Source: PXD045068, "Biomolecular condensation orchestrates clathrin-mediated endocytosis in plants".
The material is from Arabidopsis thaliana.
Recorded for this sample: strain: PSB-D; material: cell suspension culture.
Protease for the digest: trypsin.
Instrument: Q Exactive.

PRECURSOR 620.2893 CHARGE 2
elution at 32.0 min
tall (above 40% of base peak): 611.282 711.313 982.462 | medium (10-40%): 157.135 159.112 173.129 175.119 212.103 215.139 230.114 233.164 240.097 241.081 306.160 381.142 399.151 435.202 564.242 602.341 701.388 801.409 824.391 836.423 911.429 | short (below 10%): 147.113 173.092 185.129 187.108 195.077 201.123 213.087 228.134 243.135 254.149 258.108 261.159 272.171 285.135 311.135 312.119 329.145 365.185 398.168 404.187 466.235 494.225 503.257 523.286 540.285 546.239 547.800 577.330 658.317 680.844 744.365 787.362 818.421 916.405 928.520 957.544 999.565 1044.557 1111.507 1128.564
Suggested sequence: QEASLFEEMR
Certainty: 0.99
Modifications: none
Chemical formula: C52H82N14O19S
Monoisotopic mass: 1238.5601 Da
Precursor error: +3.2 ppm
Share of listed intensity explained: 65%
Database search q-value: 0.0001
Measured neutral mass: 1238.564 Da
Peak identities:
173.129  internal SL-CO
175.119  y1
201.123  internal SL
230.114  a2
233.164  internal LF-CO
240.097  b2-H2O
241.081  b2-NH3
258.108  b2
261.159  internal LF
306.160  y2
311.135  b3-H2O
312.119  b3-NH3
329.145  b3
398.168  b4-H2O
399.151  b4-NH3
404.187  y6-NH3(2+)
435.202  y3
546.239  y4-H2O
564.242  y4
611.282  precursor-H2O(2+)
658.317  b6-H2O
711.313  y5
787.362  b7-H2O
824.391  y6
911.429  y7
916.405  b8-H2O
982.462  y8
1111.507  y9